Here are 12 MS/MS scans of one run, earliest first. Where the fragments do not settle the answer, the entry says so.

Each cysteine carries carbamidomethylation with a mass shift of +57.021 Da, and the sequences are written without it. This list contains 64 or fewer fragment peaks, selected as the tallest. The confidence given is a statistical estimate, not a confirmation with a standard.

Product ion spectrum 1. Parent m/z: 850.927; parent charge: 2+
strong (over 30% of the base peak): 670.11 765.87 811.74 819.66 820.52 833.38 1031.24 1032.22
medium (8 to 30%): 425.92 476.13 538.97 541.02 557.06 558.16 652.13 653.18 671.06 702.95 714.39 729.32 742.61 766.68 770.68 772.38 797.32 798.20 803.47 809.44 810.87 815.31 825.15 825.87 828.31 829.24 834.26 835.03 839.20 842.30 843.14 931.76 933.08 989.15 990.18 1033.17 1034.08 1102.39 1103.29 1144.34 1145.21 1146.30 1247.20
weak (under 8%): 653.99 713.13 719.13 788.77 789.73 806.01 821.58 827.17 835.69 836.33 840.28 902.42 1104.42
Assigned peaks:
b4-H2O	425.92
y4	476.13
b5-H2O	538.97
b5	557.06
b6-H2O	652.13
b6-NH3	653.18
b6-NH3 13C	653.99
b6	670.11
b6 13C	671.06
y7	719.13
y14(2+)	729.32
y8	806.01
y10	1031.24
y10 13C	1032.22
y11	1144.34
y11 13C	1145.21
Best hit: ENEALLPQSSGVTAER (90%)
Mods: none
Molecular formula: C70H117N21O28
Intensity explained: 36%
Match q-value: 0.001
Measured neutral mass: 1699.839 Da

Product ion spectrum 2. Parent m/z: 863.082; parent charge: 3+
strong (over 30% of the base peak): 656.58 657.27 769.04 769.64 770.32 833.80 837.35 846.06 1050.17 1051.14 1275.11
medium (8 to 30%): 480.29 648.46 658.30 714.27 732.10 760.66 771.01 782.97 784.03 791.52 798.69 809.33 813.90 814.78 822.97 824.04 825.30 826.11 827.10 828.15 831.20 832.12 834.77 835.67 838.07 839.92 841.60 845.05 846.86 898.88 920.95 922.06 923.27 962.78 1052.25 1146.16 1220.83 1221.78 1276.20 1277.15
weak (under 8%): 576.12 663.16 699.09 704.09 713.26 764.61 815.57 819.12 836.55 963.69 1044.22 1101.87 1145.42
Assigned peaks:
y11(2+)	656.58
b6	663.16
y13(2+)	769.64
b14(2+)	814.78
y7	831.20
y14(2+)	833.80
b8	920.95
y16(2+)	962.78
y17(2+)	1044.22
b9 or b18(2+)	1050.17
y18(2+)	1101.87
y19(2+)	1145.42
b21(2+)	1220.83
b11	1275.11
b11 13C	1276.20
Best hit: AILSDYEEEPQPQQQQQSQNVK (90%)
Mods: none
Molecular formula: C109H171N31O42
Intensity explained: 37%
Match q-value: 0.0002
Measured neutral mass: 2586.224 Da

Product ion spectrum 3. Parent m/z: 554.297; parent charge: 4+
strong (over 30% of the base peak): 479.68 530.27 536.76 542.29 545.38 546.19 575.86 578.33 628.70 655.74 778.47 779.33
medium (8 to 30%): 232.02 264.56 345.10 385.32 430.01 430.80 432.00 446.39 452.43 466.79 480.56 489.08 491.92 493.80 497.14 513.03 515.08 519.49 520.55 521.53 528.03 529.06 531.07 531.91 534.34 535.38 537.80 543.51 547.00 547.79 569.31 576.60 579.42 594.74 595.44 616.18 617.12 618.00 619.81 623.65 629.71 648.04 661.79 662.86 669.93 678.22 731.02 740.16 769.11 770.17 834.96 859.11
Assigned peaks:
y2	232.02
y3 or b6(2+)	345.10
y5	489.08
b10(2+)	530.27
y12(2+)	578.33
y13(2+)	628.70
b15(2+)	778.47
b16(2+)	834.96
Best hit: FHGYSPAVVTGKPVDLGGSLGR (90%)
Mods: none
Molecular formula: C100H156N28O29
Intensity explained: 23%
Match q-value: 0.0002
Measured neutral mass: 2213.159 Da

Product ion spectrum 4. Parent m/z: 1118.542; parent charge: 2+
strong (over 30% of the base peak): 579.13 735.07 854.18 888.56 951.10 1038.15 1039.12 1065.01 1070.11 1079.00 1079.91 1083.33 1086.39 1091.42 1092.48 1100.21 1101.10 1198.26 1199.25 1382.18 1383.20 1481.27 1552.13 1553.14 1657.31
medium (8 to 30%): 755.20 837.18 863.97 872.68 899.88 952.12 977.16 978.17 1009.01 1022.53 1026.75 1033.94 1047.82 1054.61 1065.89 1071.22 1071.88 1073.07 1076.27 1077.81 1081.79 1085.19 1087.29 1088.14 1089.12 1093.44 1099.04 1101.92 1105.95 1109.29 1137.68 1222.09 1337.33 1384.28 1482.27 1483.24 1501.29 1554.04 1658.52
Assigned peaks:
y5	579.13
y7	735.07
b8	755.20
b9-NH3	837.18
b9	854.18
y8	863.97
y9	951.10
y9 13C	952.12
y10	1038.15
y10 13C	1039.12
b12	1198.26
y12	1222.09
y13	1382.18
y13 13C	1383.20
y14	1481.27
y14 13C	1482.27
b15	1501.29
Best hit: IAQASNVAVCLASSEGVSEESK (99%)
Mods: only the fixed ones
Molecular formula: C91H154N26O37S
Intensity explained: 35%
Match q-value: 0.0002
Measured neutral mass: 2235.069 Da

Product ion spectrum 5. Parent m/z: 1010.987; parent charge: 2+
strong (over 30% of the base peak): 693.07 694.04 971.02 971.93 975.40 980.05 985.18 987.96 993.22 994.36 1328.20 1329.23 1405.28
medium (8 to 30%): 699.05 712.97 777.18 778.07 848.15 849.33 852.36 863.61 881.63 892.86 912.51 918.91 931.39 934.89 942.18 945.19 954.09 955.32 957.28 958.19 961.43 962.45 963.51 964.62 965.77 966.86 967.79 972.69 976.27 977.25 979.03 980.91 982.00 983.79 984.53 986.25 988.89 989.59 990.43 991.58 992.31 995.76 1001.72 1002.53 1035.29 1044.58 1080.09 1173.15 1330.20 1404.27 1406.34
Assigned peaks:
y17(2+)	954.09
Best hit: NSQGETPLDCAPVTLQYK (60%)
Measured neutral mass: 2019.959 Da

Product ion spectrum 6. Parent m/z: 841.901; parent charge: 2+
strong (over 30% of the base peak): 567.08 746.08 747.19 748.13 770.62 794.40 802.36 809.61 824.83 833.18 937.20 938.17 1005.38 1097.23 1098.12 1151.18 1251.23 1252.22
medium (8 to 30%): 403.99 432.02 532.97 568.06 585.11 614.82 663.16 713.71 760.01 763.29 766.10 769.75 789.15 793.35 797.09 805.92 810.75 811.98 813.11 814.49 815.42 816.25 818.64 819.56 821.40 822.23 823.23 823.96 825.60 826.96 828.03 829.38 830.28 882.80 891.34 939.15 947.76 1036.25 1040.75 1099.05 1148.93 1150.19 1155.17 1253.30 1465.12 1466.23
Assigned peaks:
a3	403.99
b3	432.02
b4	532.97
b6	746.08
y7	823.23
y8	937.20
y8 13C	938.17
y9	1036.25
y10	1150.19
y11	1251.23
y11 13C	1252.22
Best hit: (ac)-M(ox)EITNVNEYEAIAK (90%)
Mods: acetylation on the N-terminus and oxidation on M1
Molecular formula: C72H115N17O27S
Intensity explained: 26%
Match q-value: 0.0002
Measured neutral mass: 1681.787 Da

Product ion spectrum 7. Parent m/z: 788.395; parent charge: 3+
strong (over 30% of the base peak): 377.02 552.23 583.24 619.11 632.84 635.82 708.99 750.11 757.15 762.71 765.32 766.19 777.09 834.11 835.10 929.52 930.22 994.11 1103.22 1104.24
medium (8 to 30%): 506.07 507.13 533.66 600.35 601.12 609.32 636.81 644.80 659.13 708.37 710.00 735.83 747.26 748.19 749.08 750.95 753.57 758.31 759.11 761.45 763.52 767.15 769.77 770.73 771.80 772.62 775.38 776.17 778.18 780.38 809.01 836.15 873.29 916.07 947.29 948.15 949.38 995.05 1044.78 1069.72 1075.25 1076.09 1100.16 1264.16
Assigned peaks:
y3	377.02
y4	506.07
b11-H2O(2+)	600.35
b11(2+)	609.32
y5	619.11
b12-H2O(2+)	635.82
b12(2+)	644.80
b13(2+)	708.99
y6	747.26
b14(2+)	765.32
y14(2+)	775.38
b15(2+)	809.01
y7	834.11
a8 or b16(2+)	873.29
b17(2+)	929.52
y8	947.29
b18(2+)	994.11
Best hit: (pyro)-QLLLHPESDNSAQLSQIETEK (99%)
Mods: cyclisation to pyroglutamate on the N-terminus
Molecular formula: C101H163N27O38
Intensity explained: 32%
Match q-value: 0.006
Measured neutral mass: 2362.163 Da

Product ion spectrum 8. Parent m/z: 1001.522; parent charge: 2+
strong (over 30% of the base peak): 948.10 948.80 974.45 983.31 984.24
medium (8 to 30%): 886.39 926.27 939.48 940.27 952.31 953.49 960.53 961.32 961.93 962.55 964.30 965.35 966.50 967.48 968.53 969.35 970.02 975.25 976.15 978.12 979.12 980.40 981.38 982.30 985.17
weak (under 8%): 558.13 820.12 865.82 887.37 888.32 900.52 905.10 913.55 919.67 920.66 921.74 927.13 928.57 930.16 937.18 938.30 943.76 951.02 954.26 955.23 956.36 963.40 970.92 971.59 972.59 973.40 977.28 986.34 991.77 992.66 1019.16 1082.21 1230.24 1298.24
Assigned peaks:
y9	983.31
Best hit: LCAVM(ox)LDTVGPELQVVNK (60%)
Measured neutral mass: 2001.029 Da

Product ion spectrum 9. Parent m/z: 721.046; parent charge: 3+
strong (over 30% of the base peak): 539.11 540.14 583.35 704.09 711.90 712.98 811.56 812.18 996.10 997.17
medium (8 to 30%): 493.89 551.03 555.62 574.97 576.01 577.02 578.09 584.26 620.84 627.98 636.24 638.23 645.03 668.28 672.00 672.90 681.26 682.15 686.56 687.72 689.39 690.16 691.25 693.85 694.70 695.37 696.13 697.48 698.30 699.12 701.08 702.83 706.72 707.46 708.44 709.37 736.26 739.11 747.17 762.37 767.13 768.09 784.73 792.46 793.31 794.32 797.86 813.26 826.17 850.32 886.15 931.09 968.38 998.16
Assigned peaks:
y5	539.11
y5 13C	540.14
b5	576.01
y11(2+)	583.35
y6	638.23
y13(2+)	668.28
y14(2+)	711.90
b6	739.11
b14(2+)	762.37
y7	767.13
y15(2+)	793.31
b15(2+)	812.18
b7	826.17
y18(2+)	996.10
Best hit: AVEYLYSGIPETAEVPPVAR (90%)
Mods: none
Molecular formula: C99H153N23O31
Intensity explained: 37%
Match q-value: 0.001
Measured neutral mass: 2160.116 Da

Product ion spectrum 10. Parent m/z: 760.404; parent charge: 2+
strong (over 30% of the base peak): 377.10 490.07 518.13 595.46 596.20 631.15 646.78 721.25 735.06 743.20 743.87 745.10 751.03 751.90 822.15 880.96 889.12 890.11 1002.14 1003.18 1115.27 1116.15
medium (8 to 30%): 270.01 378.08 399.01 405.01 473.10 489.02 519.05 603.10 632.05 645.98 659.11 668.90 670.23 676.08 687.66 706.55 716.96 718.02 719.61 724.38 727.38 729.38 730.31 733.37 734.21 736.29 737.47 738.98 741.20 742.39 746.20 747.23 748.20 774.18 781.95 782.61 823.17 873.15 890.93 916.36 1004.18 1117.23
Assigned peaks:
b4	405.01
y4	489.02
b5	518.13
b5 13C	519.05
a6	603.10
b6	631.15
y6	659.11
p-H2O(2+)	751.03
y7	774.18
y8	889.12
y8 13C	890.11
y9	1002.14
y9 13C	1003.18
y10	1115.27
y10 13C	1116.15
Best hit: FSGILIDDGLNLDK (90%)
Mods: none
Molecular formula: C68H110N16O23
Intensity explained: 32%
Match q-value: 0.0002
Measured neutral mass: 1518.793 Da

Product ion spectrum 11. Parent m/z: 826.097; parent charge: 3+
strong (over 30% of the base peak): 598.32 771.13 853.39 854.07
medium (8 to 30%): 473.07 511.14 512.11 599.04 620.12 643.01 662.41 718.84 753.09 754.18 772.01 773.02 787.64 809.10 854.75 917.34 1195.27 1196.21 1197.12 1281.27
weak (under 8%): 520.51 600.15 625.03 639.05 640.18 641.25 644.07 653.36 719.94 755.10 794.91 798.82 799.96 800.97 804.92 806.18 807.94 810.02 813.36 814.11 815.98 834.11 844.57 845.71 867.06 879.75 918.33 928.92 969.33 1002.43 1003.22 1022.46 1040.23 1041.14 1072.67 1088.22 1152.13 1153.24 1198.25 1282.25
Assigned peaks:
y4	473.07
y10(2+)	598.32
y5	620.12
b6-H2O	625.03
b12(2+)	641.25
b6	643.01
b6 13C	644.07
y11(2+)	662.41
y12(2+)	718.84
b7-H2O	753.09
b7 or b14(2+)	771.13
y14(2+)	804.92
y7	834.11
y15(2+)	853.39
y16(2+)	917.34
b17(2+)	928.92
b9	969.33
b18(2+)	1002.43
b10	1040.23
b10 13C	1041.14
y10	1195.27
y10 13C	1196.21
b12	1281.27
b12 13C	1282.25
Best hit: IETADLQPTALQPYTDVFGLQR (90%)
Mods: none
Molecular formula: C111H174N28O36
Intensity explained: 54%
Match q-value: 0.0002
Measured neutral mass: 2475.269 Da

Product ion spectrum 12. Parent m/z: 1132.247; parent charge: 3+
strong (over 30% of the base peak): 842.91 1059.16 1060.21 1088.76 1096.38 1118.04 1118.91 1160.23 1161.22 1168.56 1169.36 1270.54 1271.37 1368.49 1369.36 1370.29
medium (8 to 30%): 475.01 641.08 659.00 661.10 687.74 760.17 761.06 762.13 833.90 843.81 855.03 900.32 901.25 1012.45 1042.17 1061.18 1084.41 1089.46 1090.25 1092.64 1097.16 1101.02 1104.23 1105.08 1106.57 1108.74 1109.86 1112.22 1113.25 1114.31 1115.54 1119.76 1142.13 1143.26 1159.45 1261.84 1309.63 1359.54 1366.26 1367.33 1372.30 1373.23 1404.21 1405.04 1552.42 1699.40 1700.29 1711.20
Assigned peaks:
b8-H2O	641.08
b8	659.00
y8	760.17
y17-H2O(2+)	833.90
y17(2+)	842.91
b10	855.03
y18(2+)	900.32
b12	1059.16
b23(2+)	1104.23
y22(2+)	1118.04
y23-H2O(2+)	1159.45
b13	1160.23
b13 13C	1161.22
y23(2+)	1168.56
y25(2+)	1270.54
y27-H2O(2+)	1359.54
y27(2+)	1368.49
y14	1372.30
y14 13C	1373.23
y28(2+)	1404.21
Best hit: AASASAEAPVGFTPPQLDPNTPSPIFAGSTGGLLR (90%)
Mods: none
Molecular formula: C151H236N40O49
Intensity explained: 43%
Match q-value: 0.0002
Measured neutral mass: 3393.719 Da

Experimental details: Peptides were generated by digestion with trypsin. Which fragmentation method? CID. Low-resolution MS/MS; allow 0.5 m/z on fragment masses.